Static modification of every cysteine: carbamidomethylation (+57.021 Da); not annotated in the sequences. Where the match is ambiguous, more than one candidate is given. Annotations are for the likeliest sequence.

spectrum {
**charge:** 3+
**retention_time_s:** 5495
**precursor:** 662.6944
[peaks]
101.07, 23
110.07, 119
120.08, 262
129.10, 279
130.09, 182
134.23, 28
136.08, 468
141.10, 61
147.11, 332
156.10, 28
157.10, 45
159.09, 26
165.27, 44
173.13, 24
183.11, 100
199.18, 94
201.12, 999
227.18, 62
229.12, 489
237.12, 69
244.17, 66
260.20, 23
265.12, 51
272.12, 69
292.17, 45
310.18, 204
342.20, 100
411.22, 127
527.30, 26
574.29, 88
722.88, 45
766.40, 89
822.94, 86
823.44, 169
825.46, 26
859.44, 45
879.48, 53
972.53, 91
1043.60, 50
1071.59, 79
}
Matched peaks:
120.08 F immonium
129.10 y1-H2O
130.09 y1-NH3
136.08 Y immonium
147.11 y1
199.18 LI-CO internal
201.12 a2
227.18 LI internal
229.12 b2
237.12 YT-CO internal
265.12 YT internal
292.17 y2-H2O
310.18 y2
342.20 b3
411.22 y3
574.29 y4
722.88 y13^2
766.40 y14^2
822.94 y15^2
823.44 y15^2 13C
879.48 y16^2
Best match: DLILSPRSVAGGFVYTYK
Match probability: 90%
PTMs: none; Molecular formula: C93H144N22O26; Intensity explained: 82%; Bond coverage: 8 of 17; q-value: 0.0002; Neutral mass: 1985.061 Da; Order not shown by the fragments: D1-L2, P6-V14

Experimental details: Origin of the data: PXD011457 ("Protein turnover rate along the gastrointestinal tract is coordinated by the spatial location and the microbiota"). Source species: Mus musculus. Sample details: fraction: SAX fraction pH 3. The peptides result from digestion with trypsin. For these spectra the fragmentation method was HCD.